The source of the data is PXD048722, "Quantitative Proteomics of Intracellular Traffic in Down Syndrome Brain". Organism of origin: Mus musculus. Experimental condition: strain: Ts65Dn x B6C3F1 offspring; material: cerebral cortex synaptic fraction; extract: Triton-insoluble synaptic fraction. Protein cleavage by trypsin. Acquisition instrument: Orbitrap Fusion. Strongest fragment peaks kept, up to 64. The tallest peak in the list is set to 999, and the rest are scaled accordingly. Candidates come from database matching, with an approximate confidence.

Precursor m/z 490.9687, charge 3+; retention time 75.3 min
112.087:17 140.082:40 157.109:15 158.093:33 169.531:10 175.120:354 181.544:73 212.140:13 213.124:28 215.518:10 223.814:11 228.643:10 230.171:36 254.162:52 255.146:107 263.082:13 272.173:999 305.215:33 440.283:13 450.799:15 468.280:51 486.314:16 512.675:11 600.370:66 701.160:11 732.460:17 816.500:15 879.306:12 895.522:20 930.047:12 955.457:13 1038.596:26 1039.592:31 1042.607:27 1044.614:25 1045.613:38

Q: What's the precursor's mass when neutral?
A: 1469.884 Da, from (m/z − 1.00728) × 3.

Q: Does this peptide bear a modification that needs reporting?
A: Yes. The peptide carries the following: a TMTpro tag on the N-terminus and a TMTpro tag on K2.

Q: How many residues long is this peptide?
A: Residues: 7.

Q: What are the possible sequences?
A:
  (tmtpro)-YK(tmtpro)ALDPR	fairly high

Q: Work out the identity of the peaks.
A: Imm-R-NH3 at 112.087, y1-H2O at 157.109, y1-NH3 at 158.093, y1 at 175.120, y2-H2O at 254.162, y2-NH3 at 255.146, y2 at 272.173, whole tag at 305.215, a1 at 440.283, b2 2+ at 450.799, b1 at 468.280, b3 2+ at 486.314, b5 2+ at 600.370, internal K(tmtpro)ALD at 732.460

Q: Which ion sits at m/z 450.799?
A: The m/z 450.799 peak is b2 2+, meaning the first 2 residues (YK), charge 2+.

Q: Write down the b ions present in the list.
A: b1, b2, b3 and b5.

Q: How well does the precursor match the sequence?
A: Compared with the calculated m/z (490.9690), the error amounts to -0.6 ppm.